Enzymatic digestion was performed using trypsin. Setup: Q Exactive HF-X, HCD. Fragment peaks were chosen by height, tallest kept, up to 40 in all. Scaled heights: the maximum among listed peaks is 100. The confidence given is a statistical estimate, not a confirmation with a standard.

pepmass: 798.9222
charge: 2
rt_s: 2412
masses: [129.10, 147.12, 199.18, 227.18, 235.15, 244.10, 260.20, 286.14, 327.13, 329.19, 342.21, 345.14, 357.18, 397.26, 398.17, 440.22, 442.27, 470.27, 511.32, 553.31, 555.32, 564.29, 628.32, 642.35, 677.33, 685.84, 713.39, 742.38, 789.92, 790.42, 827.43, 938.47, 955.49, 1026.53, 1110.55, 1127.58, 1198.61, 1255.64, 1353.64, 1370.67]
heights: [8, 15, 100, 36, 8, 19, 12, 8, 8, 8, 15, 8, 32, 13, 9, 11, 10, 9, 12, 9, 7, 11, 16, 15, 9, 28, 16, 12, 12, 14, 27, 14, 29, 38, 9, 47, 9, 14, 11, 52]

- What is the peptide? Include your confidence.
  IIDGATAQNAMNHIK
Certainty: 0.99

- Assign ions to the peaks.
  129.10 y1-H2O | 147.12 y1 | 199.18 a2 | 227.18 b2 | 244.10 internal-DGA | 260.20 y2 | 286.14 internal-IDG | 342.21 b3 | 345.14 internal-DGAT | 357.18 internal-IDGA | 397.26 y3 | 442.27 a5 | 470.27 b5 | 553.31 b6-H2O | 564.29 y10++ | 628.32 y12++ | 642.35 b7 | 677.33 y13-NH3++ | 685.84 y13++ | 713.39 y6 | 742.38 y14++ | 789.92 prec-H2O++ | 790.42 prec-H2O++ isotope | 827.43 y7 | 938.47 b10-NH3 | 955.49 b10 | 1026.53 y9 | 1110.55 y10-NH3 | 1127.58 y10 | 1198.61 y11 | 1255.64 y12 | 1353.64 y13-NH3 | 1370.67 y13

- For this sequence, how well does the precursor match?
  The expected m/z is 798.9118, making the error +13.1 ppm.